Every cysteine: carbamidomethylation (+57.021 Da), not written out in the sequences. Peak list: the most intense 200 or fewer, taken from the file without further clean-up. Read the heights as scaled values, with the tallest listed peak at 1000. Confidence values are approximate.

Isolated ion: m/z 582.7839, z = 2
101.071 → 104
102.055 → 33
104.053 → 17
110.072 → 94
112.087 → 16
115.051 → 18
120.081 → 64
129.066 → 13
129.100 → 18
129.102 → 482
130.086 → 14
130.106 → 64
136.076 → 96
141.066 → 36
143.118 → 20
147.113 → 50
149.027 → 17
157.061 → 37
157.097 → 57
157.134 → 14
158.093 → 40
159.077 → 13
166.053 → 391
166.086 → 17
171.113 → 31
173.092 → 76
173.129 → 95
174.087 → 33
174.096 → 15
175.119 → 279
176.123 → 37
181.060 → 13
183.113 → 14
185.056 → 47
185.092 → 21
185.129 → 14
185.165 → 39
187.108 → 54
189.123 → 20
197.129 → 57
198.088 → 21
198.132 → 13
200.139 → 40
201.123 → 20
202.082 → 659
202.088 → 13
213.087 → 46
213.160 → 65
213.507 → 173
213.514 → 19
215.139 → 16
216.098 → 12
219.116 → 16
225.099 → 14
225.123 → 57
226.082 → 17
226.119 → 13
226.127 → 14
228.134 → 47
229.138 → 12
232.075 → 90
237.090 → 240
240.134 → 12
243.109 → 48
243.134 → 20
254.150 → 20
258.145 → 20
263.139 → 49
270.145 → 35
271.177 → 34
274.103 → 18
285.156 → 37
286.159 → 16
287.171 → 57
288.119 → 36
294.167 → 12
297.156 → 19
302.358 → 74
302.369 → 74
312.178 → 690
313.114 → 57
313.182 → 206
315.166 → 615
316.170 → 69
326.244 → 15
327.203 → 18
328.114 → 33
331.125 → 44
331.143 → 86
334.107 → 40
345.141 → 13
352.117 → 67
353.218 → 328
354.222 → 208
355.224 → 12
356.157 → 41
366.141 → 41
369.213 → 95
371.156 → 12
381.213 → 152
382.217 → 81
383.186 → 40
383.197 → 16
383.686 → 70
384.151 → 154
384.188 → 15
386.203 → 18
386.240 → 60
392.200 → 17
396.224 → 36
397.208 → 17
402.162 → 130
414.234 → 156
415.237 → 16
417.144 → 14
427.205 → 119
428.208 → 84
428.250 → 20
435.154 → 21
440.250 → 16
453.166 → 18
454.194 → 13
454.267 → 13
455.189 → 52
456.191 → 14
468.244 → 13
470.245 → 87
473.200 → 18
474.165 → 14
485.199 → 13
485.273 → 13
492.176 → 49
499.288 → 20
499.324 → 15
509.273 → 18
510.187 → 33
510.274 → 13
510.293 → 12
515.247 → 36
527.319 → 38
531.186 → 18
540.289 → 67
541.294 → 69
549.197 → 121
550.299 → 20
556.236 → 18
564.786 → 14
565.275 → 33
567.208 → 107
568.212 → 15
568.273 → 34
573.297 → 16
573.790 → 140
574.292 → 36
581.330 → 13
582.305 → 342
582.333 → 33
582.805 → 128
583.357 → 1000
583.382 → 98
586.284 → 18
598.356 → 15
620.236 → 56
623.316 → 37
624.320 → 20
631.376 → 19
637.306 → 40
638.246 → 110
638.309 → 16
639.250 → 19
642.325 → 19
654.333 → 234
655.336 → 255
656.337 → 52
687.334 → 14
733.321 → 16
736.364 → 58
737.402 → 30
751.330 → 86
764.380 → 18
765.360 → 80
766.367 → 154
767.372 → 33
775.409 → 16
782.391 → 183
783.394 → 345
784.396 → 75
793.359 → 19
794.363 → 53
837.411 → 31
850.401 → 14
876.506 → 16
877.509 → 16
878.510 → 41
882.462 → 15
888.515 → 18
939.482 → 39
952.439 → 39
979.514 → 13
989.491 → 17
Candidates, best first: {"SNLVLAGGTDAM(+15.99)": "99%"}
Mods: oxidation on M12
Elemental formula: C47H81N13O19S
Calculated monoisotopic mass: 1163.5492 Da
Error: +3.4 ppm
Order not fixed by the main ion series: S1-N2
Peak assignments: 202.082 b2, 315.166 b3, 166.053 y1, 237.090 y2, 414.234 b4, 549.197 y6-18, 638.246 y7, 567.208 y6, 751.330 y8, 173.092 y2-64, 316.170 b3 iso1, 352.117 y3, 386.240 a4, 287.171 a3, 620.236 y7-18, 492.176 y5-18, 185.056 b2-17, 331.125 int(GGTD), 334.107 y3-18, 527.319 b5, 288.119 y3-64, 396.224 b4-18, 174.087 a2, 102.055 y1-64, 510.187 y5, 435.154 y4-18, 198.088 int(GGT-18), 297.156 b3-18, 639.250 y7 iso1, 453.166 y4, 327.203 int(NLV), 274.103 int(GTD), 397.208 b4-17, 104.053 imm M, 733.321 y8-18, 415.237 b4 iso1, 326.244 int(LVL), 174.096 y2-64 iso1, 499.324 a5, 598.356 b6, 568.212 y6 iso1, 687.334 y8-64, 850.401 y9, 345.141 int(GTDA), 510.293 b5-17, 216.098 int(GGT)

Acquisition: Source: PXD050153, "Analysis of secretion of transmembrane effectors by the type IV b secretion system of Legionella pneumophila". The sample comes from Legionella pneumophila. Protein digestion was performed with trypsin. Measured on Q Exactive (HCD).